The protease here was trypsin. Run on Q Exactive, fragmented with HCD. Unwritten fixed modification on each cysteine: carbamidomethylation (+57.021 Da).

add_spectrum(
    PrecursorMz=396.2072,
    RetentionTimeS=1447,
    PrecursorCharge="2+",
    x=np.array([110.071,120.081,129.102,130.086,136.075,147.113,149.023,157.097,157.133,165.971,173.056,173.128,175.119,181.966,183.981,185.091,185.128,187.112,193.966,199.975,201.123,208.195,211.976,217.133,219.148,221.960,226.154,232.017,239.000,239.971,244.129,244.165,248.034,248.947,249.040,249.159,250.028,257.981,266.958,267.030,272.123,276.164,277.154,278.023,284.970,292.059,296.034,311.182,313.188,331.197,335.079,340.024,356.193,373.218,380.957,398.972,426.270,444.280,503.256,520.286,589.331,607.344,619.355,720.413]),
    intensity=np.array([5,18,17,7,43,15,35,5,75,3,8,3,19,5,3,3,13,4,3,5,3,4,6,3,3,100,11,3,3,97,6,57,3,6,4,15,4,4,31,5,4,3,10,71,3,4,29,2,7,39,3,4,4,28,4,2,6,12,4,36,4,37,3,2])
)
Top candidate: DGVFPTR (confidence 0.90)
PTMs: none
Elemental formula: C35H54N10O11
Bond coverage: 5 of 6
Neutral mass: 790.400 Da
Stretches of unproven order: D1-G2
Explained peaks: 175.119 y1, 276.164 y2, 373.218 y3, 520.286 y4, 619.355 y5, 173.056 b2, 272.123 b3, 356.193 y3-NH3, 503.256 y4-NH3, 244.129 a3, 120.081 F immonium